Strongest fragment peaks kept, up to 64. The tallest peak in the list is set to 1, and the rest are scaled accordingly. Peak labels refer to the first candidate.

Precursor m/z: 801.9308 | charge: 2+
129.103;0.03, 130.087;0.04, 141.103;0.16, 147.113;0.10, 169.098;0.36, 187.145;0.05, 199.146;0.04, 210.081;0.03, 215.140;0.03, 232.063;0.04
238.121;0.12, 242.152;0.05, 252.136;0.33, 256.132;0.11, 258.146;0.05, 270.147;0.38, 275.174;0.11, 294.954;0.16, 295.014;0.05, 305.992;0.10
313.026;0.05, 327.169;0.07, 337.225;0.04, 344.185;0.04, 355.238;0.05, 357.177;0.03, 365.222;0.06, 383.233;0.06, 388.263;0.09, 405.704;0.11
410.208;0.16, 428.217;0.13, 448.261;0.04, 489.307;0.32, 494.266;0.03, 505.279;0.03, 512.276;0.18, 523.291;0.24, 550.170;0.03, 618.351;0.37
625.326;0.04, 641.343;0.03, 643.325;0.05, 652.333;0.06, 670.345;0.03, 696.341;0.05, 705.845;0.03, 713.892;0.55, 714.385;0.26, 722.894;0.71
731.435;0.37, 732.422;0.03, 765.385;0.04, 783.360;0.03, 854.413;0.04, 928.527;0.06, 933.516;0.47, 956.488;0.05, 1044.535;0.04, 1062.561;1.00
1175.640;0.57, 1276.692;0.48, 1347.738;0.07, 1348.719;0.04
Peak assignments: 147.11 [y1 +K], 275.17 [y2 +Q], 388.26 [y3 +L], 489.31 [y4 +T], 618.35 [y5 +E], 731.44 [y6 +I], 933.52 [y8 +MA], 1062.56 [y9 +E], 1175.64 [y10 +I], 1276.69 [y11 +T], 1347.74 [y12 +A], 722.89 [y13(2+) +P], 256.13 [b3 +ASP], 327.17 [b4 +A], 428.22 [b5 +T], 670.35 [b7 +IE], 129.10 [y1-18], 130.09 [y1-17], 258.15 [y2-17], 713.89 [y13-18(2+)], 714.39 [y13-17(2+)], 238.12 [b3-18], 410.21 [b5-18], 523.29 [b6-18], 652.33 [b7-18], 854.41 [b9-18], 141.10 [PA-28 internal], 169.10 [PA internal], 187.15 [TI-28 internal], 215.14 [TI internal], 242.15 [LQ internal], 252.14 [PAT-18 internal], 270.15 [PAT internal], 344.19 [TIE internal], 357.18 [SPAT internal], 383.23 [PATI internal], 512.28 [PATIE internal]
Hits:
#1 ASPATIEMAIETLQK [secure, 99%]
Chemical formula: C69H119N17O24S
Calculated monoisotopic mass: 1601.8335 Da
Backbone bonds with an ion: 12 of 14
Protein: Transcription factor RFX3 (RFX3, P48380)
Precursor neutral mass: 1601.847 Da
Residues the ladder does not order: A1-S2, M8-A9

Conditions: Species: Homo sapiens. Proteins were digested with trypsin. How were the ions fragmented? By HCD.